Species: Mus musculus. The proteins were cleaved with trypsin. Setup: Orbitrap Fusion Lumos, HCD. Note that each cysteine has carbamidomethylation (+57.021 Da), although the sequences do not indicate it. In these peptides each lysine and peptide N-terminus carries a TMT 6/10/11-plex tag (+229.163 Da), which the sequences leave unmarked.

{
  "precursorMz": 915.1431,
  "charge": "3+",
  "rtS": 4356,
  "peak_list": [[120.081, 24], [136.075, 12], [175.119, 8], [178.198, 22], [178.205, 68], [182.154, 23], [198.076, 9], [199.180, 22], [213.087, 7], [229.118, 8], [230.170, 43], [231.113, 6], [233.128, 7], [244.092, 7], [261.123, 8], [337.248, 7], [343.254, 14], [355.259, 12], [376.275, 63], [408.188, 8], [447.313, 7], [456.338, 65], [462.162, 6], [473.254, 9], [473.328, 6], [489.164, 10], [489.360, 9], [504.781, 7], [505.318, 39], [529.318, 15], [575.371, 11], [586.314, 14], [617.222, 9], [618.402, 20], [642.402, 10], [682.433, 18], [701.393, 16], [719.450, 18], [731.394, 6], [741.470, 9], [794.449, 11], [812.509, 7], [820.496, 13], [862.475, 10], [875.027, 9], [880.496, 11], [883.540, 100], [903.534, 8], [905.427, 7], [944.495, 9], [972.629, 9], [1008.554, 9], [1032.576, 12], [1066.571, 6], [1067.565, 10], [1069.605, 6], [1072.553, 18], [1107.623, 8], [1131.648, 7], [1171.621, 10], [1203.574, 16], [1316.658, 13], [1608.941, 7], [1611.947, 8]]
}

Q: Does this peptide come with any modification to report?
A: The answer is yes: oxidation on M5 and oxidation on M14.

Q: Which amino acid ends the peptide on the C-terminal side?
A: K, lysine.

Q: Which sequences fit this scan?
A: LIPEM[+15.9949]DQVFTEVEM[+15.9949]TTLEK (99%)

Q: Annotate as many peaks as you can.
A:
y1	376.275
y2	505.318
y3	618.402
y4	719.450
y5	820.496
b1	343.254
b2	456.338
b4	682.433
b6	944.495
b7	1072.553
b8	1171.621
y6-CH4SO	903.534
y7-CH4SO	1032.576
y8-CH4SO	1131.648
b6-CH4SO	880.496
b7-CH4SO	1008.554
b8-CH4SO	1107.623
internal PEM[+15.9949]D	489.164
internal PEM[+15.9949]DQ	617.222
immonium F	120.081
whole tag	230.170

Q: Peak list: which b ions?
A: b1, b2, b4, b6, b7 and b8.